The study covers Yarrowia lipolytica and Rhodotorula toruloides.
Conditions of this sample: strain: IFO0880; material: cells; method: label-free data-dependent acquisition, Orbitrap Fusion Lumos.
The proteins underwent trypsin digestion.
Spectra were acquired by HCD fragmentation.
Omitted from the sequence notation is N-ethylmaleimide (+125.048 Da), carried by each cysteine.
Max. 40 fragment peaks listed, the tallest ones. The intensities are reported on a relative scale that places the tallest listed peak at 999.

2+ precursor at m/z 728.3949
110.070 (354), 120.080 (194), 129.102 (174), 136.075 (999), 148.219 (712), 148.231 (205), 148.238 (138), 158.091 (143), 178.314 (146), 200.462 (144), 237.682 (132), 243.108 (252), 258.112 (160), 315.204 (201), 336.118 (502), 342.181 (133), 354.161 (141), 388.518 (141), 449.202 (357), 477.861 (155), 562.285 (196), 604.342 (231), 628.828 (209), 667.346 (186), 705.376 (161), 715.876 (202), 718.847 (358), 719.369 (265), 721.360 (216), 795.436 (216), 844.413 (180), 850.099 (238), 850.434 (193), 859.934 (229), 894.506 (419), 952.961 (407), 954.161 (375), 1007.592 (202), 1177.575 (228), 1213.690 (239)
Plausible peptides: {"DGYIIVKPEVVHS": 0.99}
Modified residues: none
Bonds covered: 7 of 12
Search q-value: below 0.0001
Observed mass: 1454.775 Da
Specificity: one end was not made by the enzyme
What each peak is: 243.11 [y2]; 342.18 [y3]; 667.35 [y6]; 795.44 [y7]; 894.51 [y8]; 1007.59 [y9]; 336.12 [b3]; 449.20 [b4]; 562.29 [b5]; 1213.69 [b11]; 110.07 [imm H]; 136.08 [imm Y]